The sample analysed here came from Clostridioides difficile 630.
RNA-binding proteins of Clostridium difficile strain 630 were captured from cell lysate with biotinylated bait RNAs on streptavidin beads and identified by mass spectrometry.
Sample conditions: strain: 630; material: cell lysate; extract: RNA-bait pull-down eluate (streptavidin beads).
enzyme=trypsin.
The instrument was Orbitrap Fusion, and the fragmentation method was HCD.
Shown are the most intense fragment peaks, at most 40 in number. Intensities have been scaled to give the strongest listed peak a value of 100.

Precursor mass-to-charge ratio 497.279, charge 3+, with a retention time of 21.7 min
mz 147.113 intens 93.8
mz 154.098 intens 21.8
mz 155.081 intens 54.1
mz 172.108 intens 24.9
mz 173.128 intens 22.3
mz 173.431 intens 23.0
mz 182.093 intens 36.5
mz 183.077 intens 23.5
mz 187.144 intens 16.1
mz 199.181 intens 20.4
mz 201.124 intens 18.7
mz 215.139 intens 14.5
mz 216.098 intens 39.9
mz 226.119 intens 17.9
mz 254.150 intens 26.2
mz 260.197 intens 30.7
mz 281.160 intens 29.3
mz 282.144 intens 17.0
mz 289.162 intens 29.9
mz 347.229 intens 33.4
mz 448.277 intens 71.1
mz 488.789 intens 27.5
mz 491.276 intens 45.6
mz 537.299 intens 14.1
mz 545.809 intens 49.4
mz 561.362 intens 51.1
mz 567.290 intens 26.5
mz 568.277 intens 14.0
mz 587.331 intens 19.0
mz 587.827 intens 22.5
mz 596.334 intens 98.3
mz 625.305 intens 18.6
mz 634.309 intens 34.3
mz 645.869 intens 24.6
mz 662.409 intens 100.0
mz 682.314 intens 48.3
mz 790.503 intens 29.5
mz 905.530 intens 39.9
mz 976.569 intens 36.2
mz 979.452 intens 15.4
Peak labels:
- 147.113: y1
- 260.197: y2
- 347.229: y3
- 448.277: y4
- 561.362: y5
- 662.409: y6
- 790.503: y7
- 905.530: y8
- 976.569: y9
- 488.789: y9(2+)
- 545.809: y10(2+)
- 596.334: y11(2+)
- 645.869: y12(2+)
- 537.299: y10-NH3(2+)
- 587.331: y11-H2O(2+)
- 182.093: b2-H2O
- 183.077: b2-NH3
- 281.160: b3-H2O
- 282.144: b3-NH3
- 567.290: b6-H2O
- 568.277: b6-NH3
- 682.314: b7-H2O
- 172.108: a2
- 491.276: p-H2O(3+)
- 173.128: int. VT-CO
- 187.144: int. TI-CO
- 201.124: int. VT
- 215.139: int. TI
- 216.098: int. TN
- 587.827: y11-H2O(2+) iso1
Interpretation: QAVTNADKTITSIK
Match confidence: 99%
Mods: none; Calculated monoisotopic mass: 1488.8148 Da; Cleavages seen: 12 of 13; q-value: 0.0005; From protein: Chaperone protein DnaK (dnaK, Q182E8); Protein's organism: Clostridioides difficile; Precursor neutral mass: 1488.815 Da; Stretches of unproven order: Q1-A2